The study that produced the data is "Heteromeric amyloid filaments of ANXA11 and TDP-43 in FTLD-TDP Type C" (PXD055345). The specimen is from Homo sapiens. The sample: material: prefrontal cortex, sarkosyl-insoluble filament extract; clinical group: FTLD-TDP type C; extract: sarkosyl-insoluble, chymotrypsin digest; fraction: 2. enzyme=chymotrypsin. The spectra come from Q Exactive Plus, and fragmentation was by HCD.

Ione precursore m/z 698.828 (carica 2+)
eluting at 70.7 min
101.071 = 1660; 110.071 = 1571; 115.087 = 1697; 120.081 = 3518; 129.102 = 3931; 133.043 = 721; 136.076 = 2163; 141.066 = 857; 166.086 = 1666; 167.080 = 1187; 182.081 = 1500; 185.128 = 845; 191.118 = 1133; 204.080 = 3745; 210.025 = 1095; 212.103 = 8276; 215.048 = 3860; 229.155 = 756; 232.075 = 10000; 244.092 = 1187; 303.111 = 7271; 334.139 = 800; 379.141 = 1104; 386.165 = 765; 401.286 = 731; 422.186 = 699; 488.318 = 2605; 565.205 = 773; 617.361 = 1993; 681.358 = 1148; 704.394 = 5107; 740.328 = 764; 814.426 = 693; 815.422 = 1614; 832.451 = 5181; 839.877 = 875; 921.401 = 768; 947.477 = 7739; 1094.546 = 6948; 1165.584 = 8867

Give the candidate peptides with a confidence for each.
  AC(cam)AFDQSESRLL (0.99)

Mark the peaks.
* 401.286 = y3
* 488.318 = y4
* 617.361 = y5
* 704.394 = y6
* 832.451 = y7
* 947.477 = y8
* 1094.546 = y9
* 1165.584 = y10
* 232.075 = b2
* 303.111 = b3
* 565.205 = b5
* 815.422 = y7-NH3
* 204.080 = a2
* 244.092 = int(DQ)
* 334.139 = int(AFD)
* 379.141 = int(C(cam)AF)
* 101.071 = immonium Q
* 120.081 = immonium F
* 133.043 = immonium C(cam)

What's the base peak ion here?
The peak at m/z 232.075 is the ion b2, which here means the first 2 residues (AC), charge 1+.

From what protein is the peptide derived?
Pleiotropic regulator 1 (PLRG1, O43660), residues 467 to 478.

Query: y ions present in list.
y3, y4, y5, y6, y7, y8, y9 and y10.